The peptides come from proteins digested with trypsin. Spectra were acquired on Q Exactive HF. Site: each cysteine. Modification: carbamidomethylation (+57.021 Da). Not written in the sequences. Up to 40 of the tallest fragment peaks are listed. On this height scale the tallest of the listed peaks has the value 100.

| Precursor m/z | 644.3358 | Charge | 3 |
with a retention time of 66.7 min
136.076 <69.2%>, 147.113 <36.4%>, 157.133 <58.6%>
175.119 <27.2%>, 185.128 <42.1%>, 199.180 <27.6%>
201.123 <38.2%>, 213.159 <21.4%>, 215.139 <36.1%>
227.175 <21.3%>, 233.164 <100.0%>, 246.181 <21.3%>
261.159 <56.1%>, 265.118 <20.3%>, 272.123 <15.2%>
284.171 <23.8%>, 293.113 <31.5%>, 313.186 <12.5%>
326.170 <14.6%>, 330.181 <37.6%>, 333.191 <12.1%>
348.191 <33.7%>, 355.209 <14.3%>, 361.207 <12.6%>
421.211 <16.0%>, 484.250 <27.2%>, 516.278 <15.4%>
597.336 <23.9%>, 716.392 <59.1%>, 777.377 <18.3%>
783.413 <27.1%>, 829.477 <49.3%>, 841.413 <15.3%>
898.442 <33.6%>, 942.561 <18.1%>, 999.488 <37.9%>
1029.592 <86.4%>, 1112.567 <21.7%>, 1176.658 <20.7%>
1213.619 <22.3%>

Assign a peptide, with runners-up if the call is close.
1. LAQYELTLTDWIEAHK: firm

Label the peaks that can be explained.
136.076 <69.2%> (immonium Y), 147.113 <36.4%> (y1+), 157.133 <58.6%> (a2+)
175.119 <27.2%> (?), 185.128 <42.1%> (b2+), 199.180 <27.6%> (?)
201.123 <38.2%> (?), 213.159 <21.4%> (?), 215.139 <36.1%> (?)
227.175 <21.3%> (?), 233.164 <100.0%> (?), 246.181 <21.3%> (?)
261.159 <56.1%> (?), 265.118 <20.3%> (?), 272.123 <15.2%> (?)
284.171 <23.8%> (y2+), 293.113 <31.5%> (?), 313.186 <12.5%> (b3+)
326.170 <14.6%> (?), 330.181 <37.6%> (?), 333.191 <12.1%> (?)
348.191 <33.7%> (?), 355.209 <14.3%> (y3+), 361.207 <12.6%> (?)
421.211 <16.0%> (?), 484.250 <27.2%> (y4+), 516.278 <15.4%> (?)
597.336 <23.9%> (y5+), 716.392 <59.1%> (?), 777.377 <18.3%> (?)
783.413 <27.1%> (y6+), 829.477 <49.3%> (?), 841.413 <15.3%> (?)
898.442 <33.6%> (y7+), 942.561 <18.1%> (?), 999.488 <37.9%> (y8+)
1029.592 <86.4%> (?), 1112.567 <21.7%> (y9+), 1176.658 <20.7%> (?)
1213.619 <22.3%> (y10+)

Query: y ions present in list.
y1, y2, y3, y4, y5, y6, y7, y8, y9 and y10.

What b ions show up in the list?
b2 and b3.

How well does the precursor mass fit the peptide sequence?
Theoretical m/z = 644.3352, thus error = +1.0 ppm.

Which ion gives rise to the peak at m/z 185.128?
The peak at m/z 185.128 is the ion b2+, which here means the first 2 residues (LA), charge 1+.